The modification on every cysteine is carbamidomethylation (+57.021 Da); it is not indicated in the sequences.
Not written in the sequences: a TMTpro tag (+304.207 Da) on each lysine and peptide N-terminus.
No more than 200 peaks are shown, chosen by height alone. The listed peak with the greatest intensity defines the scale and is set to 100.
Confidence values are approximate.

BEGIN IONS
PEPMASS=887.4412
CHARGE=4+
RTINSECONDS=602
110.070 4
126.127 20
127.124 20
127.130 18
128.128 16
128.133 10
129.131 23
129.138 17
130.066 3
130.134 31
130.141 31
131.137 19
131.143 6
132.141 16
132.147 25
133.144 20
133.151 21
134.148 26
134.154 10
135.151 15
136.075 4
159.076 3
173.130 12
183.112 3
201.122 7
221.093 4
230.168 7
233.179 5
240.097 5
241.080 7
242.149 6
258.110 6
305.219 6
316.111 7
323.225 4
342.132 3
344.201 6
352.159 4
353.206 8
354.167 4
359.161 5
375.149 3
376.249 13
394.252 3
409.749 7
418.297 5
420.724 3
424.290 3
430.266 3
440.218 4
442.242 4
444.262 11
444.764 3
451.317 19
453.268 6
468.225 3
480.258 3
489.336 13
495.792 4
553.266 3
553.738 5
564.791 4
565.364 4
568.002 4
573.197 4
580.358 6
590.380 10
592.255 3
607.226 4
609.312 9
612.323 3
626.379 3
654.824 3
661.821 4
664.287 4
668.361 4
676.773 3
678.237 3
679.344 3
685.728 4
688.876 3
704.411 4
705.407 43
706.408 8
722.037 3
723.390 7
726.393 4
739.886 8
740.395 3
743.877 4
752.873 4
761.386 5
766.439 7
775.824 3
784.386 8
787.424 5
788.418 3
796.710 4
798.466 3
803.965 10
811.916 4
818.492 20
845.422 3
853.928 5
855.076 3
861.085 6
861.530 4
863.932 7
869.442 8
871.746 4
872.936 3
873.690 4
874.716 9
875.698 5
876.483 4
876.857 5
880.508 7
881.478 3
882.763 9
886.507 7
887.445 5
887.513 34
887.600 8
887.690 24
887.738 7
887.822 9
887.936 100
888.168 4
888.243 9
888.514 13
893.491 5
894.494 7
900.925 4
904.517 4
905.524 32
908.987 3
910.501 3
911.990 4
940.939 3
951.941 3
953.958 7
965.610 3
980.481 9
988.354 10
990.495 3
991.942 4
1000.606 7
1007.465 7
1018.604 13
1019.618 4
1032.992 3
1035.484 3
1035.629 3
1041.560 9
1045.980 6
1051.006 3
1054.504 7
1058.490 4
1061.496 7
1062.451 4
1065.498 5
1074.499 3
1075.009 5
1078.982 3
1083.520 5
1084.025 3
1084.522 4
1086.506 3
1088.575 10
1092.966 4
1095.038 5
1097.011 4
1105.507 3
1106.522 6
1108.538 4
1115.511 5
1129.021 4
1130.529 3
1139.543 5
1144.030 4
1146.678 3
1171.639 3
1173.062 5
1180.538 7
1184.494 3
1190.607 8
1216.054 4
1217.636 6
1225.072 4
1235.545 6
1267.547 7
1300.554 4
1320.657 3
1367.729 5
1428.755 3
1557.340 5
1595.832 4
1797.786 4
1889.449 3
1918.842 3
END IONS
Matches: {"AITDLSLQETSADEM(+15.99)TFREGHQWEK": "near certain"}
Formula: C141[13C]14H242N36[15N]4O52S; Explained intensity: 39%; Backbone bonds with an ion: 13 of 24; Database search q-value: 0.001; Residues the ladder does not order: Q8-R18, G20-H21
Ion assignments: 451.317 [y1], 580.358 [y2], 766.439 [y3], 894.494 [y4], 1088.575 [y6], 609.312 [y7²⁺], 376.249 [b1], 489.336 [b2], 590.380 [b3], 705.407 [b4], 818.492 [b5], 905.524 [b6], 1018.604 [b7], 876.483 [y4-H2O], 940.939 [y12-NH3²⁺], 887.445 [precursor⁴⁺], 316.111 [int ADE], 375.149 [int TSAD], 110.070 [Imm-H], 126.127 [reporter ion], 127.124 [reporter ion], 127.130 [reporter ion], 128.128 [reporter ion], 128.133 [reporter ion], 129.131 [reporter ion], 129.138 [reporter ion], 130.134 [reporter ion], 130.141 [reporter ion], 131.137 [reporter ion], 131.143 [reporter ion], 132.141 [reporter ion], 132.147 [reporter ion], 133.144 [reporter ion], 133.151 [reporter ion], 134.148 [reporter ion], 134.154 [reporter ion], 135.151 [reporter ion], 706.408 [b4 isotope]

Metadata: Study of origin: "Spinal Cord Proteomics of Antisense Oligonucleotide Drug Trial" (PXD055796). Taxon: Homo sapiens. Peptides were produced with trypsin as the protease. Mass spectrometer: Orbitrap Astral. Fragmentation method: HCD.